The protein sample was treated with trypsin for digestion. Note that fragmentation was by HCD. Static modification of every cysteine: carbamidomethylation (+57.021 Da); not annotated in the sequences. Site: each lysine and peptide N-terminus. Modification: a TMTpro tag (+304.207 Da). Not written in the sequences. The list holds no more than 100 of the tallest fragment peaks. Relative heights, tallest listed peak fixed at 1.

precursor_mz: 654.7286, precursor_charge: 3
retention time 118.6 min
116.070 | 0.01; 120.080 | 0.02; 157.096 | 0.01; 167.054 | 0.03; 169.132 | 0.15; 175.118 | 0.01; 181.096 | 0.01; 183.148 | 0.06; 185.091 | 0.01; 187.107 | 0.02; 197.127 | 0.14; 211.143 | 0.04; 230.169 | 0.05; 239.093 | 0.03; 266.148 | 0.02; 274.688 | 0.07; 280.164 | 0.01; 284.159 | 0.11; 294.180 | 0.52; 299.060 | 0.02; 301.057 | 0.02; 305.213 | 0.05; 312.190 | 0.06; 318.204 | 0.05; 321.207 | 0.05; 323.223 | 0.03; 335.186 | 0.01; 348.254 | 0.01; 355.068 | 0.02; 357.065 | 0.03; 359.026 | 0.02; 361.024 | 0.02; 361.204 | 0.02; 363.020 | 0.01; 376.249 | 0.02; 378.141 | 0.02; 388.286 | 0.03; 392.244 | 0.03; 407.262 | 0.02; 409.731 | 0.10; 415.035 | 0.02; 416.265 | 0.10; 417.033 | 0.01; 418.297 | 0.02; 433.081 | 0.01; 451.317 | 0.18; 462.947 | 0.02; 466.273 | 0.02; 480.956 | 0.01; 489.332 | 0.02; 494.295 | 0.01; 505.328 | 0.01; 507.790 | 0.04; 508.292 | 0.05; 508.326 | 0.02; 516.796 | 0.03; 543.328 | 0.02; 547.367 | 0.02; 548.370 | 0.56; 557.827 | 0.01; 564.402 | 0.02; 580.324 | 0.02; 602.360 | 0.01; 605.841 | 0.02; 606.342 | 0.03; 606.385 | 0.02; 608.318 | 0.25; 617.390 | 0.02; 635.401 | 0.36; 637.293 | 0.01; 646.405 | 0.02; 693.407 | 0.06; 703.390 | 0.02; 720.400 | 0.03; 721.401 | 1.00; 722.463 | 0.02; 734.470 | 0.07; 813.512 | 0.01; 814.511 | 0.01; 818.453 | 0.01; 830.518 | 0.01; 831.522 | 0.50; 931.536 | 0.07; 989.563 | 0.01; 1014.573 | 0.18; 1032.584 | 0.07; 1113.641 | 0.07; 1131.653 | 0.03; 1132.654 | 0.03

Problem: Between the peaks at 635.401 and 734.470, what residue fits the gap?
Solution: The gap is 99.069, which matches valine (V), residue mass 99.068.

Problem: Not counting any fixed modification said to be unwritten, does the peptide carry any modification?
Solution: No modification to report.

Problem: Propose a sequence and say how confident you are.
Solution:
1) SSELPLTVPVSPK (99%)

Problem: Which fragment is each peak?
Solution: 157.096 internal-SP-CO | 169.132 internal-VP-CO | 183.148 internal-LP-CO | 185.091 internal-SP | 187.107 internal-VS | 197.127 internal-VP | 211.143 internal-LP | 266.148 internal-PVS-H2O | 274.688 y2++ | 284.159 internal-PVS | 294.180 internal-PLT-H2O | 305.213 whole tag | 312.190 internal-PLT | 318.204 y3++ | 392.244 b1 | 407.262 y5-H2O++ | 416.265 y5++ | 451.317 y1 | 548.370 y2 | 580.324 a3 | 608.318 b3 | 617.390 y3-H2O | 635.401 y3 | 693.407 a4 | 703.390 b4-H2O | 721.401 b4 | 734.470 y4 | 813.512 y5-H2O | 814.511 y5-H2O M+1 | 818.453 b5 | 831.522 y5 | 931.536 b6 | 1014.573 b7-H2O | 1032.584 b7 | 1113.641 b8-H2O | 1131.653 b8 | 1132.654 b8 M+1